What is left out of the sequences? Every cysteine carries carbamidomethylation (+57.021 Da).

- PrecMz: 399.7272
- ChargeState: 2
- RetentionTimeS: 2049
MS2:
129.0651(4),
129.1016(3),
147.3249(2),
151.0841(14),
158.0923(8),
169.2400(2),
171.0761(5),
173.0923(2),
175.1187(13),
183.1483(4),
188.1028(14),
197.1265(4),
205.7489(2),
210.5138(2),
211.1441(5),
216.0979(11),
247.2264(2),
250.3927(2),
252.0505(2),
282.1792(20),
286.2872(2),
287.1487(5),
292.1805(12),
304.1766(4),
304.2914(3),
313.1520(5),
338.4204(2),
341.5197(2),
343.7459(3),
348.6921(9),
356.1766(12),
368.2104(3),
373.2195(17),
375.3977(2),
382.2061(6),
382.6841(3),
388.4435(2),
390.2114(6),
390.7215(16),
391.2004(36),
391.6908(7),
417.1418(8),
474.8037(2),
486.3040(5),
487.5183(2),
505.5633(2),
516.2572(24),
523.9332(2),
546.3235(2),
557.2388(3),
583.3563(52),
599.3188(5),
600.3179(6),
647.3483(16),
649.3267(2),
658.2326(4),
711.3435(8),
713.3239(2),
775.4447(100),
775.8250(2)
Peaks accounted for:
175.1187  y1 +R
373.2195  y3 +PT
486.3040  y4 +I
583.3563  y5 +P
292.1805  y5++
216.0979  b2 +NT
313.1520  b3 +P
158.0923  y1-NH3
188.1028  a2
390.7215  p-H2O++
Shortlist:
1) NTPIPTR (0.80)

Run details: The sample was prepared from Schizosaccharomyces pombe. Recorded for this sample: strain: h- cwf28-TAP::KanMX4; genotype: Cwf28 C-terminally TAP-tagged; material: tandem affinity purification eluate from cells; treatment: bait: Cwf28-TAP; medium: YE + 5S, 32 °C; extract: tandem affinity purification, tryptic digest. The peptides come from proteins digested with trypsin. The peptide ions were fragmented by HCD; the mass spectrometer was LTQ Orbitrap Elite.